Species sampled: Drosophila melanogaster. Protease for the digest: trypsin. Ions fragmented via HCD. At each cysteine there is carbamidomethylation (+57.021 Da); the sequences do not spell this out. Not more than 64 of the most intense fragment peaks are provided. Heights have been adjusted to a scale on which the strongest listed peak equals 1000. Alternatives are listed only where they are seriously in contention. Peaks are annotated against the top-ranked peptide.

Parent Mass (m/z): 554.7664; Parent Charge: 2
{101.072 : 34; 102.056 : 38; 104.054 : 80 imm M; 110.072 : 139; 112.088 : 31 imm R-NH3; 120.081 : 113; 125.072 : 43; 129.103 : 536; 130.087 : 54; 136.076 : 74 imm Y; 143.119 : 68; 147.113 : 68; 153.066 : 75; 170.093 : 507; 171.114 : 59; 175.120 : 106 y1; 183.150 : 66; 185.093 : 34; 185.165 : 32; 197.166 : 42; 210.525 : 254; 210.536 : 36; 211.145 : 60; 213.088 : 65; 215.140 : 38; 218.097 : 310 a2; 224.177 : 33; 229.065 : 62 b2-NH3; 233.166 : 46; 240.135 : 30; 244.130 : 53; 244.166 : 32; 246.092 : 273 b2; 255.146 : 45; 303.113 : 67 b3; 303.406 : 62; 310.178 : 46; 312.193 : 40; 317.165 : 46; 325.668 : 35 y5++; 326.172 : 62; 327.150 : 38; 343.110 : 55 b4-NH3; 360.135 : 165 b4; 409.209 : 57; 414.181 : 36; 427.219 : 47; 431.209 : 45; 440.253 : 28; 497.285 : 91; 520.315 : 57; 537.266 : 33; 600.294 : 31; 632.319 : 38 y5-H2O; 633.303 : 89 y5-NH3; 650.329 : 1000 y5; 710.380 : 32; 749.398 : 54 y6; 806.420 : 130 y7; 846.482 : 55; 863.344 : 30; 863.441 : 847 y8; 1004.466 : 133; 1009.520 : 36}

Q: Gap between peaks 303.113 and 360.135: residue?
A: Gap of 57.022 observed, consistent with residue mass 57.021 for glycine (G).

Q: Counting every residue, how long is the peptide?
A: Peptide length = 10 residues.

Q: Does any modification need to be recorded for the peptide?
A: Modifications to report: none.

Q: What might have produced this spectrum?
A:
1. NMGGVPTNYR: near certain